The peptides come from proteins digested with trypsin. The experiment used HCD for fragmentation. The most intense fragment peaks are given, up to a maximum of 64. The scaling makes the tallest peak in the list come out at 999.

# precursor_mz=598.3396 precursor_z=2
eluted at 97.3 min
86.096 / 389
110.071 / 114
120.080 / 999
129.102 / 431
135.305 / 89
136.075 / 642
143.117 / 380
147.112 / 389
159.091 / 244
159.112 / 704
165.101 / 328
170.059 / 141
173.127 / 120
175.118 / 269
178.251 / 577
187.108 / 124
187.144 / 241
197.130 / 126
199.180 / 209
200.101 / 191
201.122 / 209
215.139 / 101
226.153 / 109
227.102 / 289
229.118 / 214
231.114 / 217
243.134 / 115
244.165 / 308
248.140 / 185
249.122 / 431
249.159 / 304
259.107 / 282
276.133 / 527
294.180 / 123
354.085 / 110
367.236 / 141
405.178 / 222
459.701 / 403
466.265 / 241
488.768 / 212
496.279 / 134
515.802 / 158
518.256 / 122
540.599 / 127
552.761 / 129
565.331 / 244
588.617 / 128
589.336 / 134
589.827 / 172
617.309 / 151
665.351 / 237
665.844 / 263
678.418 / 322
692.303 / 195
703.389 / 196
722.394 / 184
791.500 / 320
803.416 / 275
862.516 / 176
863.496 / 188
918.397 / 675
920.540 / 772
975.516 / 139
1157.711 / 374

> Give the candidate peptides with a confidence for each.
FQELLVTAFK 0.99

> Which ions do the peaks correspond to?
ion	m/z
imm. L/I	86.096
imm. F	120.080
y1-H2O	129.102
y1	147.112
a2	248.140
b2-NH3	259.107
b2	276.133
y2	294.180
b3	405.178
y4	466.265
y9-H2O²⁺	515.802
b4	518.256
y5	565.331
parent-H2O²⁺	589.336
parent-NH3²⁺	589.827
y6	678.418
y7	791.500
y8	920.540

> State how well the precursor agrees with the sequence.
Calculated m/z 598.3397 implies an error of -0.2 ppm.

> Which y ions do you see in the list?
y1, y2, y4, y5, y6, y7 and y8.

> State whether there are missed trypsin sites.
Zero.

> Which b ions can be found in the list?
b2, b3 and b4.